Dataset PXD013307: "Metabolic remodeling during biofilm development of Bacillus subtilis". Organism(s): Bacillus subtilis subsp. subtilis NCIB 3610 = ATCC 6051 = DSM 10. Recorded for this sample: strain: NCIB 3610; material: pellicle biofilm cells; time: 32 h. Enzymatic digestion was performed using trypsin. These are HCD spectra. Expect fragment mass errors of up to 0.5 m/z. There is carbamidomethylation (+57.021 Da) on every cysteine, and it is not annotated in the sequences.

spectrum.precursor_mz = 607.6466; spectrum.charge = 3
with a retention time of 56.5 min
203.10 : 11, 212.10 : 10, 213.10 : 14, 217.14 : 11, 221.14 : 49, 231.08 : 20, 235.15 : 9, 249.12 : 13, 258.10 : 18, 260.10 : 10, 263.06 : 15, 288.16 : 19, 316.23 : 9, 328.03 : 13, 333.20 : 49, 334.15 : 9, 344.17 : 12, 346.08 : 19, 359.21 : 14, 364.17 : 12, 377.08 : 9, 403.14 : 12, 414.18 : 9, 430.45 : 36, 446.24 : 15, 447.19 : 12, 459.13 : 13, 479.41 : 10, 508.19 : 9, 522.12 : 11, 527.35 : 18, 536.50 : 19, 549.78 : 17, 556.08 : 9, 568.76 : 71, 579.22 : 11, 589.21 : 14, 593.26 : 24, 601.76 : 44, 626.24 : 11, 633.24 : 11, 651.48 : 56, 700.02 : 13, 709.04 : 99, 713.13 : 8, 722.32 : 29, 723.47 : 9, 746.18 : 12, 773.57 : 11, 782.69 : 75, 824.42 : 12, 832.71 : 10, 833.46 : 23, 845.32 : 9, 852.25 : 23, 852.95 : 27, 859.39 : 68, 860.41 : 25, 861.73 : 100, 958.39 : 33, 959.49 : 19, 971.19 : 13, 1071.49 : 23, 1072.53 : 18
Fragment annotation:
258.10,b_3
333.20,y_2
430.45,y_6^2
446.24,y_3
536.50,y_8^2
593.26,y_4
601.76,precursor-18^3
651.48,y_10^2
709.04,y_11^2
722.32,y_5
723.47,y_5 M+1
782.69,y_12^2
845.32,b_8-18
859.39,y_6
860.41,y_6 M+1
861.73,y_14^2
958.39,y_7
959.49,y_7 M+1
1071.49,y_8
1072.53,y_8 M+1
Proposed sequence: VGTFDTELVHEFLWK - very high
Modified residues: none | Monoisotopic mass: 1819.9145 Da | Intensity explained: 54% | Cleavages seen: 11 of 14 | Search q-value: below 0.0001 | Organism: Bacillus subtilis | Order not shown by the fragments: G2-T3, T6-E7, W14-K15